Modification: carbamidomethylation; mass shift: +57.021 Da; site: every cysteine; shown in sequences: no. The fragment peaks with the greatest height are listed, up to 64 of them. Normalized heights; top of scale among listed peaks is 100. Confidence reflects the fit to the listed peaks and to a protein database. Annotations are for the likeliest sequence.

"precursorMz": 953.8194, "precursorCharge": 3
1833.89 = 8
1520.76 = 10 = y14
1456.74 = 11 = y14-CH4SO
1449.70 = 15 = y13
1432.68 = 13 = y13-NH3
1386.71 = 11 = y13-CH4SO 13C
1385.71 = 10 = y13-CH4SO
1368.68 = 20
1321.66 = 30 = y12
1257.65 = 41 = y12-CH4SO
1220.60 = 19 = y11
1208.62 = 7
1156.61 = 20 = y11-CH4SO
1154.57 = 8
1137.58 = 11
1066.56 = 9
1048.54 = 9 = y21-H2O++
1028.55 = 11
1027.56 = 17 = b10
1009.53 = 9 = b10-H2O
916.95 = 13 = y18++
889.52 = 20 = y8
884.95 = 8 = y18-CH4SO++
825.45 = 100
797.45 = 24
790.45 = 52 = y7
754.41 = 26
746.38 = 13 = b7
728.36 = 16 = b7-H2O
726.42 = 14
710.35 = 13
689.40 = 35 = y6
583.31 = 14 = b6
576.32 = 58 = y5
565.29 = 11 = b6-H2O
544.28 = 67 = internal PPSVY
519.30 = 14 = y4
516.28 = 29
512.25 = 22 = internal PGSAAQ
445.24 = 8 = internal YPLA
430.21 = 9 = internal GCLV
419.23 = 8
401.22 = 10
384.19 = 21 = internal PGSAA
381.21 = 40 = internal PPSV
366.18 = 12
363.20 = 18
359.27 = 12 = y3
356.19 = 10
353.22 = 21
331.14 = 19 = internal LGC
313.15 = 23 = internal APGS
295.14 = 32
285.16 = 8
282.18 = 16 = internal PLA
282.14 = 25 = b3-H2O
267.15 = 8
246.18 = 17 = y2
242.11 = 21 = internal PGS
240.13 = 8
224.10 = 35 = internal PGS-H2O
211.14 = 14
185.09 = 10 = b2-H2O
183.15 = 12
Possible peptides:
1. TTPPSVYPLAPGSAAQTN[Ammonia-loss]SM[Oxidation]VTLGCLVK: 0.70
Precursor neutral mass: 2858.436 Da

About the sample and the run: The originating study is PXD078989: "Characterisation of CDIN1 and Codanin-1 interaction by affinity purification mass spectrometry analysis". Material from Homo sapiens was analysed. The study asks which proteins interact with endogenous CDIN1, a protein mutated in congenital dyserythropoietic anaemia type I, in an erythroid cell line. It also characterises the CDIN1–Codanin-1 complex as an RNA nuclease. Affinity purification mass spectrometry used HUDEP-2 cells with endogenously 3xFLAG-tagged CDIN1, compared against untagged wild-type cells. The sample: strain: HUDEP-2. Peptides were produced with trypsin as the protease. Acquisition details: instrument Q Exactive, fragmentation HCD.